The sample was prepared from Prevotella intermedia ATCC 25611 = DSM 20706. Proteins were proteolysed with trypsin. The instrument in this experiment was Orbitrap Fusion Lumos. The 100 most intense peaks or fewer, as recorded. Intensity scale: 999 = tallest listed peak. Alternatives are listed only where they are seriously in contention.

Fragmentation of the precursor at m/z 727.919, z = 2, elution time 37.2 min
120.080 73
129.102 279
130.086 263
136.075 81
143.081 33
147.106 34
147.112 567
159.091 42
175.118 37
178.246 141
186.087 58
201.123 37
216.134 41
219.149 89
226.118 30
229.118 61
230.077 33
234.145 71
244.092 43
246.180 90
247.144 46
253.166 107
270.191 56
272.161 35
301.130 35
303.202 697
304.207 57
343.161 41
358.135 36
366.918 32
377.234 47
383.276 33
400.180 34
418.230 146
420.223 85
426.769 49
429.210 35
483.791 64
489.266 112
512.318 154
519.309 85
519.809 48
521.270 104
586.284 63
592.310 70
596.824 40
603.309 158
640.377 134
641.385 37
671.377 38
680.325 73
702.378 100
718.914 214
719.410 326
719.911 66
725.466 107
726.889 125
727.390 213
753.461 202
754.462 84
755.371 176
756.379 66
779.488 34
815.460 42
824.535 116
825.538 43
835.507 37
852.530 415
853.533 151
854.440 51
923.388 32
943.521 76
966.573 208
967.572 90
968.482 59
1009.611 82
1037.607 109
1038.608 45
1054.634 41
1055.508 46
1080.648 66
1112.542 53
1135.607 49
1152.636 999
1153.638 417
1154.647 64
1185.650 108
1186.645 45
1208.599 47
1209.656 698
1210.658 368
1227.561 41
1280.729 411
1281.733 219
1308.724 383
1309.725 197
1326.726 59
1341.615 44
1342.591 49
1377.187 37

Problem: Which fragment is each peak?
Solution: 147.112 [y1], 246.180 [y2], 303.202 [y3], 418.230 [y4], 489.266 [y5], 603.309 [y6], 702.378 [y7], 815.460 [y8], 943.521 [y9], 1185.650 [y11], 671.377 [y12++], 270.191 [b2], 383.276 [b3], 512.318 [b4], 640.377 [b5], 753.461 [b6], 377.234 [b6++], 852.530 [b7], 426.769 [b7++], 966.573 [b8], 483.791 [b8++], 1037.607 [b9], 519.309 [b9++], 1152.636 [b10], 1209.656 [b11], 1308.724 [b12], 129.102 [y1-H2O], 130.086 [y1-NH3], 586.284 [y6-NH3], 253.166 [b2-NH3], 835.507 [b7-NH3], 1135.607 [b10-NH3], 596.824 [b11-NH3++], 725.466 [a6], 824.535 [a7], 1009.611 [a9], 1280.729 [a12], 718.914 [prec-H2O++], 719.410 [prec-NH3++], 186.087 [NA internal], 244.092 [ADG internal], 343.161 [ADGV internal], 358.135 [NADG internal], 400.180 [VNAD internal], 304.207 [y3 M+1], 519.809 [b9++ M+1], 641.385 [b5 M+1], 719.911 [prec-NH3++ M+1], 754.462 [b6 M+1], 825.538 [a7 M+1], 853.533 [b7 M+1], 967.572 [b8 M+1], 1038.608 [b9 M+1], 1153.638 [b10 M+1], 1154.647 [b10 M+2], 1186.645 [y11 M+1], 1210.658 [b11 M+1], 1281.733 [a12 M+1], 1309.725 [b12 M+1]

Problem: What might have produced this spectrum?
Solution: IRLEQLVNADGVK [99%]

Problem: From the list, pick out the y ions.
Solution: y1, y2, y3, y4, y5, y6, y7, y8, y9, y11 and y12.

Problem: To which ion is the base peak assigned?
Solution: Assignment for m/z 1152.636: b10, i.e. the first 10 residues (IRLEQLVNAD), charge 1+.

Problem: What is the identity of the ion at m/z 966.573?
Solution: Peak at m/z 966.573, assigned b8: the first 8 residues (IRLEQLVN), charge 1+.